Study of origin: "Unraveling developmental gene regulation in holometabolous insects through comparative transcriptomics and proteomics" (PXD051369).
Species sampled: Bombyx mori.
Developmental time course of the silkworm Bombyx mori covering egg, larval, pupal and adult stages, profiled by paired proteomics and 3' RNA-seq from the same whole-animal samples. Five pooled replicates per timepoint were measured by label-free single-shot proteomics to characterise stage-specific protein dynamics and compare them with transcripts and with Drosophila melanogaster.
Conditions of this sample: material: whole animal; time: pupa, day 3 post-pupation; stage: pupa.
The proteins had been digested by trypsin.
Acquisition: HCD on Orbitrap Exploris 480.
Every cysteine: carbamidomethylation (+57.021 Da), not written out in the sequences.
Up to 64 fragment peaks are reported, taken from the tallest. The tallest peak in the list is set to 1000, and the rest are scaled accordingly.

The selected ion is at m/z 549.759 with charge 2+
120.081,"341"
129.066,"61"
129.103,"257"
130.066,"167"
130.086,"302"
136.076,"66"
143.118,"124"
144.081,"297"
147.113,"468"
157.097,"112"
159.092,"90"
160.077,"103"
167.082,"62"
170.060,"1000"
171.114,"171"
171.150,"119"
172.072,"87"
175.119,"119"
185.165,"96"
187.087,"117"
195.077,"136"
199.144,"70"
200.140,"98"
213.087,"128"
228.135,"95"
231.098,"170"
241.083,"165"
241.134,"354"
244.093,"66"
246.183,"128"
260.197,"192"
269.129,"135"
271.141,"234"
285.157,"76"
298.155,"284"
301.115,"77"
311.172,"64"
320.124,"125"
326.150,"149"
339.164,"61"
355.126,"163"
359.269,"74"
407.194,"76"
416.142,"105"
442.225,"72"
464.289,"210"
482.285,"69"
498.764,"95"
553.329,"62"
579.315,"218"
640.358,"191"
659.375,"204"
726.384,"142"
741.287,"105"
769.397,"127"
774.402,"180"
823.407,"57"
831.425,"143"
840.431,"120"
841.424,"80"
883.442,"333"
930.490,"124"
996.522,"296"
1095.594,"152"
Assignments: 120.08 imm(F); 129.10 y1-H2O; 130.09 y1-NH3; 147.11 y1; 231.10 a2; 241.08 b2-H2O; 260.20 y2; 320.12 int. FDG; 355.13 b3-H2O; 464.29 y4; 579.32 y5; 726.38 y6; 823.41 y7-NH3; 840.43 y7
Peptide call: EENFDGFLK
Confidence: almost certain, 99%
Elemental formula: C50H71N11O17 | Calculated mass: 1097.5029 Da | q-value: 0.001 | Measured neutral mass: 1097.503 Da | Residues whose order the peaks leave open: G6-F7
Another precursor seems to contribute: VGNLAVVLNESAHVAR/3 at m/z 550.31, with 157.10 b2; 175.12 y1; 271.14 b3; 482.29 y4; 640.36 y6; 769.40 y7; 883.44 y8; 996.52 y9; 1095.59 y10